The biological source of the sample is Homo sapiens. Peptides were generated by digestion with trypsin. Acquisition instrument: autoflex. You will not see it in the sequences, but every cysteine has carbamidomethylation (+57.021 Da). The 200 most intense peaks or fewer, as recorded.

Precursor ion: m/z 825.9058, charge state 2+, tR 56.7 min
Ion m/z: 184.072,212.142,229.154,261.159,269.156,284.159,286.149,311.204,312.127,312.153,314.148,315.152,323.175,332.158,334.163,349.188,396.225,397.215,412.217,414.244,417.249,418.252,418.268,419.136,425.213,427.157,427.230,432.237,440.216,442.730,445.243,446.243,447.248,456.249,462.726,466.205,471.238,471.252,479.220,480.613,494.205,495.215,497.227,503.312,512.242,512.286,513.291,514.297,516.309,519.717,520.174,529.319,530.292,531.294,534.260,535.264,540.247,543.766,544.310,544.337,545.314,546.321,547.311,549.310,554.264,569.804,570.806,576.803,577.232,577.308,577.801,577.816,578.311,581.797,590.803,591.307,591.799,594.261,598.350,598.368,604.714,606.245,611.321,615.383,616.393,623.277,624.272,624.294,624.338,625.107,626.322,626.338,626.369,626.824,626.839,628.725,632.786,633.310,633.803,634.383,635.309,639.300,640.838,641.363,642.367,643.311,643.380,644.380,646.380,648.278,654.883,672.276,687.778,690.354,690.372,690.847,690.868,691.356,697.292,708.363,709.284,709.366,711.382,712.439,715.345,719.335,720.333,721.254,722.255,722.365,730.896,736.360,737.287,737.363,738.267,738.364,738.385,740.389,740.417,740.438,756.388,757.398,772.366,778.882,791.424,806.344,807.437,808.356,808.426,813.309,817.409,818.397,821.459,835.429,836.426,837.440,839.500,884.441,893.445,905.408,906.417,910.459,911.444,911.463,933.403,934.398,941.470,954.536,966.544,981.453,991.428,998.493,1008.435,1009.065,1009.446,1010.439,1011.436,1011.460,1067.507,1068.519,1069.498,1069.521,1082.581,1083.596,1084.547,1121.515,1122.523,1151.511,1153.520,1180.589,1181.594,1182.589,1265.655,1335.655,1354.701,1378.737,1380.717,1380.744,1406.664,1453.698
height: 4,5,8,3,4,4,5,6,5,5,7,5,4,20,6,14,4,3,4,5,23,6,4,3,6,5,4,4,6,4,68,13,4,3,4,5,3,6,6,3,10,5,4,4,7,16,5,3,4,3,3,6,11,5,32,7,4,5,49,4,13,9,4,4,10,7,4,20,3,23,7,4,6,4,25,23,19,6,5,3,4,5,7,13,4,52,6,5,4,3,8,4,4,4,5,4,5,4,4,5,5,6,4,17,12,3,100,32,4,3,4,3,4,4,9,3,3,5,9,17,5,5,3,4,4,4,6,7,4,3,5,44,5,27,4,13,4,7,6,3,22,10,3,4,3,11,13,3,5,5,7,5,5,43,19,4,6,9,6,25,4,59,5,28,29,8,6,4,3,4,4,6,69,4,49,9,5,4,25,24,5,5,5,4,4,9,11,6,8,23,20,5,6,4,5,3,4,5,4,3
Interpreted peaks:
697.292 → y7+
1008.435 → y10+
1121.515 → y11+
530.292 → b5+
643.380 → b6+
740.438 → b7+
839.500 → b8+
954.536 → b9+
1082.581 → b10+
494.205 → y5-H2O+
471.252 → y6-H3PO4+
910.459 → y10-H3PO4+
1354.701 → y14-H3PO4+
512.286 → b5-H2O+
1265.655 → b13-H3PO4+
1378.737 → b14-H3PO4+
615.383 → a6+
712.439 → a7+
284.159 → internal VPS
312.153 → internal PVD
314.148 → internal PSF-H2O
332.158 → internal PSF
445.243 → internal PSFL
641.363 → internal PSFLPV
446.243 → internal PSFL M+1
447.248 → internal PSFL M+2
513.291 → b5-H2O+ M+1
514.297 → b5-H2O+ M+2
531.294 → b5+ M+1
642.367 → internal PSFLPV M+1
644.380 → b6+ M+1
911.463 → y10-H3PO4+ M+1
1009.446 → y10+ M+1
1122.523 → y11+ M+1
Sequence: VVPSFLPVDQGGS(+79.97)LVG
Certainty: highly likely, 90%
Precursor mass error: -5.8 ppm; Intensity explained: 32%; Bonds covered: 6 of 15; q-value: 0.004; Protein: Desmoglein-2 (DSG2, Q14126); Precursor neutral mass: 1649.797 Da